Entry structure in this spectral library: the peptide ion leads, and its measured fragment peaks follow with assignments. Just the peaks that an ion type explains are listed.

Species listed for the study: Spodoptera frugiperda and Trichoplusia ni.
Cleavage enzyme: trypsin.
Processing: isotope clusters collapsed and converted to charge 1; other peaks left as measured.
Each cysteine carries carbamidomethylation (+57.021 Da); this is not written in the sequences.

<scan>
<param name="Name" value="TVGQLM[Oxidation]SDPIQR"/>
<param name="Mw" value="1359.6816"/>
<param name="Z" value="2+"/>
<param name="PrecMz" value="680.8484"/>
<mz>158.092 173.129 175.119 186.087 201.123 235.074 240.134 242.150 258.145 261.127 299.171 303.177 339.201 348.156 368.193 386.203 463.186 496.288 513.315 628.343 715.373 798.409 862.408 911.495 957.473 975.494 1039.553 1085.536 1096.574 1160.574</mz>
<ab>0.02 0.71 0.17 0.24 0.27 0.03 0.02 0.04 0.04 0.07 0.07 0.06 0.02 0.07 0.02 0.05 0.02 0.05 1.00 0.06 0.22 0.19 0.22 0.23 0.08 0.17 0.02 0.03 0.23 0.11</ab>
<ann>"y1-NH3" "a2" "y1" "GQ internal" "b2" "M[Oxidation]S internal" "b3-H2O" "QL internal" "b3" "LM[Oxidation] internal" "GQL internal" "y2" "PIQ internal" "LM[Oxidation]S internal" "b4-H2O" "b4" "LM[Oxidation]SD internal" "y4-NH3" "y4" "y5" "y6" "y7-CH4SO" "y7" "y8-CH4SO" "y8-H2O" "y8" "y9-CH4SO" "y9-H2O" "y10-CH4SO" "y10"</ann>
</scan>
Match confidence: very high

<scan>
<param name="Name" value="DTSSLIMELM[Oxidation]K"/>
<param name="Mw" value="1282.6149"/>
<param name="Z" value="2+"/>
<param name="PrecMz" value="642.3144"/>
<mz>129.102 130.086 147.113 189.087 199.071 217.082 230.150 270.145 286.103 288.155 294.148 343.234 373.135 374.175 407.232 472.277 486.218 518.265 536.275 603.317 667.314 716.401 780.397 829.488 893.482 916.519 1003.549 1067.551</mz>
<ab>0.43 0.23 0.35 1.00 0.73 0.90 0.24 0.34 0.48 0.13 0.63 0.27 0.37 0.39 0.43 0.21 0.14 0.10 0.26 0.67 0.70 0.70 0.53 0.22 0.16 0.21 0.23 0.11</ab>
<ann>"y1-H2O" "y1-NH3" "y1" "a2" "b2-H2O" "b2" "y2-CH4SO" "SSL-H2O internal" "b3-H2O" "SSL internal" "y2" "y3-CH4SO" "b4-H2O" "IME internal" "y3" "y4-CH4SO" "b5-H2O" "y4-H2O" "y4" "y5-CH4SO" "y5" "y6-CH4SO" "y6" "y7-CH4SO" "y7" "y8-CH4SO" "y9-CH4SO" "y9"</ann>
</scan>
Match confidence: very high

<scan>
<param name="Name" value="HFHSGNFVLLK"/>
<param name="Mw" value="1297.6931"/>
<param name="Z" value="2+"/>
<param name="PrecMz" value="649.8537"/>
<mz>110.072 120.081 129.102 130.086 147.113 225.099 242.187 257.140 260.197 285.135 310.213 373.282 404.182 680.289 799.364 827.357 877.515 898.432 908.413 926.426 1014.573 1039.513</mz>
<ab>1.00 0.36 0.58 0.39 0.64 0.07 0.06 0.84 0.34 0.87 0.06 0.16 0.38 0.29 0.53 0.89 0.16 0.27 0.07 0.52 0.33 0.16</ab>
<ann>"immonium H" "immonium F" "y1-H2O" "y1-NH3" "y1" "HS internal" "y2-H2O" "a2" "y2" "b2" "y5^2+" "y3" "b3-H2O" "b6" "a7" "b7" "y8" "a8" "b8-H2O" "b8" "y9" "b9"</ann>
</scan>
Match confidence: very high

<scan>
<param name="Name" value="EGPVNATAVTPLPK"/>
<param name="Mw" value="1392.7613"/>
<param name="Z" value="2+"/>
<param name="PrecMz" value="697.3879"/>
<mz>127.087 129.102 147.113 155.081 169.061 169.133 171.113 183.149 186.087 187.071 197.128 211.144 226.155 244.165 254.150 266.114 272.160 284.124 298.176 311.171 357.249 365.181 373.208 382.208 454.302 479.224 480.209 550.258 555.351 654.423 725.455 826.503 879.530 897.539 994.560 1011.583 1110.653</mz>
<ab>0.04 0.10 0.09 0.09 0.04 0.73 0.04 0.05 0.05 0.06 0.15 0.05 0.22 1.00 0.07 0.45 0.05 0.09 0.04 0.15 0.05 0.13 0.04 0.04 0.62 0.04 0.11 0.18 0.24 0.09 0.20 0.34 0.04 0.24 0.06 0.35 0.05</ab>
<ann>"GP-CO internal" "y1-H2O" "y1" "GP internal" "b2-H2O" "PV-CO internal" "AV internal" "PL-CO internal" "NA internal" "b2" "PV internal" "PL internal" "y2-H2O" "y2" "GPV internal" "b3-H2O" "TAV internal" "b3" "VTP internal" "PVN internal" "y3" "b4-H2O" "TAVT internal" "PVNA internal" "y4" "b5-H2O" "b5-NH3" "b6-H2O" "y5" "y6" "y7" "y8" "y9-H2O" "y9" "y10-NH3" "y10" "y11"</ann>
</scan>
Match confidence: very high

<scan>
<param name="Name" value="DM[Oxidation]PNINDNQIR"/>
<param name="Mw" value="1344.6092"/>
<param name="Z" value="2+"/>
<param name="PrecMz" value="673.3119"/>
<mz>112.087 157.109 158.092 175.119 199.072 263.070 271.176 288.203 325.187 416.261 530.305 645.333 742.348 759.374 872.459 969.480 986.501 1066.528 1083.554</mz>
<ab>0.04 0.04 0.12 0.90 0.08 0.19 0.21 0.11 0.11 0.04 0.33 0.13 0.06 0.47 0.31 0.06 0.26 0.18 1.00</ab>
<ann>"immonium R-NH3" "y1-H2O" "y1-NH3" "y1" "b2-CH4SO" "b2" "y2-NH3" "y2" "PNI internal" "y3" "y4" "y5" "y6-NH3" "y6" "y7" "y8-NH3" "y8" "y9-NH3" "y9"</ann>
</scan>
Match confidence: very high